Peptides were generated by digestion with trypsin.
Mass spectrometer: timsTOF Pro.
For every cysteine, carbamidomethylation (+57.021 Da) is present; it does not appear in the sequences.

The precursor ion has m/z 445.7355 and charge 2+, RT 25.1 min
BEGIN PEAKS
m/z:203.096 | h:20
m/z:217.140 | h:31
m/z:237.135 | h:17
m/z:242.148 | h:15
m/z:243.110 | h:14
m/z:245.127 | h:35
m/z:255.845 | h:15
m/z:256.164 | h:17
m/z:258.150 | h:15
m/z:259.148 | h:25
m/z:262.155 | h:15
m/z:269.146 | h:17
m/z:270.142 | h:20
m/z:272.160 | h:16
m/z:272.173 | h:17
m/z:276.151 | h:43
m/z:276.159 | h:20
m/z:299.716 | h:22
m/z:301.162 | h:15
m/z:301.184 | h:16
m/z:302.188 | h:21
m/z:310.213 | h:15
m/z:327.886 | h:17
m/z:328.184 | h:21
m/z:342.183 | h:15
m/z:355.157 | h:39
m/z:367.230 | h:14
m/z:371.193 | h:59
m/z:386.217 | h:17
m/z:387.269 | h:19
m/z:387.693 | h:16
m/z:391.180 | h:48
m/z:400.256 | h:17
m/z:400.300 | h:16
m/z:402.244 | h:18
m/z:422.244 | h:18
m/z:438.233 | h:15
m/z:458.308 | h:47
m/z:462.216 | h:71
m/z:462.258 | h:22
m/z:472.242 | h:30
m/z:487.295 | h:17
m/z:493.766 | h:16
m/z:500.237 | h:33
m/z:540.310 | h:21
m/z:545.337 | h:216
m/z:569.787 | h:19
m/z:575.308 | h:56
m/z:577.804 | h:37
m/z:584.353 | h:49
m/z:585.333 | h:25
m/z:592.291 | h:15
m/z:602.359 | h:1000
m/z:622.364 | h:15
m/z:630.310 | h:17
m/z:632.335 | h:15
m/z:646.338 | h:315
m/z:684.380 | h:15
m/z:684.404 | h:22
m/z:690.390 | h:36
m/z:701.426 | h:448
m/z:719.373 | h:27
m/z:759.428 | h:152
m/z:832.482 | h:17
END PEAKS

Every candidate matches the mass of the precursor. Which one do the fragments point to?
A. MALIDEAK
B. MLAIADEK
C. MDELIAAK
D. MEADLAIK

B = MLAIADEK.

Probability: 0.99
Assigned peaks: {"a2": 217.14, "b2": 245.13, "AIA internal": 256.16, "y2-H2O": 258.15, "y2": 276.16, "AIAD internal": 371.19, "y3": 391.18, "y4": 462.22, "y5": 575.31, "y6": 646.34, "y7": 759.43}